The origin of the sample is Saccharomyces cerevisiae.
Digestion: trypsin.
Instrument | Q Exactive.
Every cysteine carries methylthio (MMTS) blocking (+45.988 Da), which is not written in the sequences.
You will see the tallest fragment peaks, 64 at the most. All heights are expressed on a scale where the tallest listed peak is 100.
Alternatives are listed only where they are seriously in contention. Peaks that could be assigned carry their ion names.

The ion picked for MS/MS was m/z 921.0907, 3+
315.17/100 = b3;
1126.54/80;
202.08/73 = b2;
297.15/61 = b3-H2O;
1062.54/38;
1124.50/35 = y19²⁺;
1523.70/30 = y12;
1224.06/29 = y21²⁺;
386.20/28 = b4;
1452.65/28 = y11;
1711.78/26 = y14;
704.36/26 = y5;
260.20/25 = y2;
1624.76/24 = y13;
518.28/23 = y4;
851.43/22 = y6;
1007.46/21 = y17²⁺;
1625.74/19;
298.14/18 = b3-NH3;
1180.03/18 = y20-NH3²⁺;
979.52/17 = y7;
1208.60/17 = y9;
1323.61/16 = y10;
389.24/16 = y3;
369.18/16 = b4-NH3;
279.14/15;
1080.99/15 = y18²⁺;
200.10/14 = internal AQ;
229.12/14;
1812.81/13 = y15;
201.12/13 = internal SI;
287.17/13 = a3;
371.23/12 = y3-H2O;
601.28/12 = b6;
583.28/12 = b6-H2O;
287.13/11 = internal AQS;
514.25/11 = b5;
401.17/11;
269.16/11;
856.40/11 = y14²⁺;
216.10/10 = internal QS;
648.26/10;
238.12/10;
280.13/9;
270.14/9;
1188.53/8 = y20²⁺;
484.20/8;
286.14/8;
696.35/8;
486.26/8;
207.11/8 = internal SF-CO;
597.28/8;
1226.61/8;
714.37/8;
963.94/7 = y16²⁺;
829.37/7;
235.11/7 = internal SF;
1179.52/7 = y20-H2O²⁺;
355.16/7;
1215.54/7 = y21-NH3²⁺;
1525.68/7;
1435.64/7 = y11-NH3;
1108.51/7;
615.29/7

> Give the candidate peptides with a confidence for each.
NSIAQSFSNTSTAEDNDKFWEELK (confidence 0.99)